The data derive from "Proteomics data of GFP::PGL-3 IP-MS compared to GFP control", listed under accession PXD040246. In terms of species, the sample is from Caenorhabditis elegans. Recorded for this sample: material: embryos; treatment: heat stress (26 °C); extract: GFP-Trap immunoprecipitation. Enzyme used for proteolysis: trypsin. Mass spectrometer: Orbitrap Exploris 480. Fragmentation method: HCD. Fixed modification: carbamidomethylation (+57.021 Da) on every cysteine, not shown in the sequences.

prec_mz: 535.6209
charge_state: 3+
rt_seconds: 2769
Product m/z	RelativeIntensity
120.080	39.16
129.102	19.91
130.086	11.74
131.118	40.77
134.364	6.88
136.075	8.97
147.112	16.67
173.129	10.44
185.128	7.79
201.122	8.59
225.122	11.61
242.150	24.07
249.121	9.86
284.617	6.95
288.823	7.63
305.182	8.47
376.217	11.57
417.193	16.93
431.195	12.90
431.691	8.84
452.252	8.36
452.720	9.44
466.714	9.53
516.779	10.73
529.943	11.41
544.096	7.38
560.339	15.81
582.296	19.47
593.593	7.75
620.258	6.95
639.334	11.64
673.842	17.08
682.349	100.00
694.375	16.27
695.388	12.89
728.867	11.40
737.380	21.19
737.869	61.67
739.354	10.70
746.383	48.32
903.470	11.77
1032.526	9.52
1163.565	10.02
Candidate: IQSLMEHALAIAGTK with a sodium ion in place of a proton (+21.982 Da) (unlocalised)
How sure: high
Neutral mass: 1603.841 Da
Interpreted peaks: {"y1-H2O": 129.10, "y1-NH3": 130.09, "y1": 147.11, "int SL-CO": 173.13, "int AL": 185.13, "int SL": 201.12, "b2-NH3": 225.12, "b2": 242.15, "y3": 305.18, "y4": 376.22, "b7^2+": 431.20, "b8^2+": 466.71, "y10^2+": 516.78, "precursor-NH3^3+": 529.94, "y6": 560.34, "y11^2+": 582.30, "y13-NH3^2+": 673.84, "y13^2+": 682.35, "y14-H2O^2+": 737.38, "y14-NH3^2+": 737.87, "y14^2+": 746.38, "y10": 1032.53, "y11": 1163.57}